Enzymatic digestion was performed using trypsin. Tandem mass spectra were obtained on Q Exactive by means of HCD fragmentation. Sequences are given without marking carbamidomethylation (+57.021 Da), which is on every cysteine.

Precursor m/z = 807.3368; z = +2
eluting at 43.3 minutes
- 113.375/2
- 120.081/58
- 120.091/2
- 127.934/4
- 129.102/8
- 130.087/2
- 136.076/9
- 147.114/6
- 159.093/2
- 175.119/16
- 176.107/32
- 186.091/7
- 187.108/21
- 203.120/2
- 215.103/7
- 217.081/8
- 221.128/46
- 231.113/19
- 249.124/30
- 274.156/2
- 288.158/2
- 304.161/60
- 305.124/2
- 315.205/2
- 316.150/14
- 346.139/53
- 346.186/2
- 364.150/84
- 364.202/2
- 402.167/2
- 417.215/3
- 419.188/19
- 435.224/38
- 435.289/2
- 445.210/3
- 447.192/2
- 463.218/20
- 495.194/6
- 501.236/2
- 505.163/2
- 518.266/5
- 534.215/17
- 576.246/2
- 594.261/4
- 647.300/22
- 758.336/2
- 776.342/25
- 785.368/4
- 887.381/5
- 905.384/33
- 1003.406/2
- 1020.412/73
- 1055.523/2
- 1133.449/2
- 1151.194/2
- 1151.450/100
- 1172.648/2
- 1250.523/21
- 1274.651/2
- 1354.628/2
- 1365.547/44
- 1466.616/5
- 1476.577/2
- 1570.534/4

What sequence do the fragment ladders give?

Precursor (2+) at m/z 807.3368: neutral mass 1612.659 Da.

Starting from water plus a proton (19.018), the y series reads from the C-terminus:
y1 175.119: +156.101 = R
y2 304.161: +129.042 = E
y3 419.188: +115.027 = D
y4 534.215: +115.027 = D
y5 647.300: +113.085 = L/I
y6 776.342: +129.042 = E
y7 905.384: +129.042 = E
y8 1020.412: +115.028 = D
y9 1151.450: +131.038 = M
y10 1250.523: +99.073 = V
y11 1365.547: +115.024 = D
Final y -> MH+: 248.12 = a mass that would fit F + T

b ladder as read from the N-terminus, with a proton (1.007) as the base:
b2 249.124: +248.117 = a mass that would fit F + T
b3 364.150: +115.026 = D
b4 463.218: +99.068 = V
b5 594.261: +131.043 = M

From these steps alone: <gap 248.117>DVMDEELDDER. Any L could be I.

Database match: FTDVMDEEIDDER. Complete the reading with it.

The gap of 248.117 is FT, calculated 248.116.
Calculated mass 1612.656 Da; observed 1612.659 Da.

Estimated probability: 99%
Marked peaks:
120.08 imm F
175.12 y1
187.11 int. DV-CO
215.10 int. DV
217.08 int. TD
221.13 a2
231.11 b2-H2O
249.12 b2
304.16 y2
316.15 int. TDV
346.14 b3-H2O
364.15 b3
402.17 y3-NH3
419.19 y3
435.22 a4
445.21 b4-H2O
447.19 int. TDVM
463.22 b4
505.16 int. MDEE
534.22 y4
576.25 b5-H2O
594.26 b5
647.30 y5
758.34 y6-H2O
776.34 y6
887.38 y7-H2O
905.38 y7
1020.41 y8
1133.45 y9-H2O
1151.45 y9
1250.52 y10
1365.55 y11